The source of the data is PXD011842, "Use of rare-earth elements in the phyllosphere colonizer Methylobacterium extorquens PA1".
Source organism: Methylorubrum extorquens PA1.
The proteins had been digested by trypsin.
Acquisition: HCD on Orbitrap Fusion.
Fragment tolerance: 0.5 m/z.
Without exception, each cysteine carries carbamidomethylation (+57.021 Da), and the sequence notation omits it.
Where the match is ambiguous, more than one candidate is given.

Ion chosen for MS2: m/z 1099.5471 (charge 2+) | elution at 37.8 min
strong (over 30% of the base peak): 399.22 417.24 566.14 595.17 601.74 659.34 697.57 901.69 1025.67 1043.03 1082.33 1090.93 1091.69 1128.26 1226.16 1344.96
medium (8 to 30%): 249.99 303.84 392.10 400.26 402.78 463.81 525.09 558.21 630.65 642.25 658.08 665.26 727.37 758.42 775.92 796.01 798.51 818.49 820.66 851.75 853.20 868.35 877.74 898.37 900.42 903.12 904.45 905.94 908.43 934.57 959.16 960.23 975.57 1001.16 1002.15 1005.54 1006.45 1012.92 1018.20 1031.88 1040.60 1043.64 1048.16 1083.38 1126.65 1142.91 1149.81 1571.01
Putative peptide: NYDSNNFSDLKQINKGNVK
Confidence: weak
Measured neutral mass: 2197.080 Da
Fragment assignments: [(249.99, "a2"), (399.22, "y4-H2O"), (400.26, "y4-H2O isotope"), (417.24, "y4"), (566.14, "a5"), (642.25, "y6-NH3"), (659.34, "y6"), (900.42, "y8"), (1090.93, "precursor-H2O++")]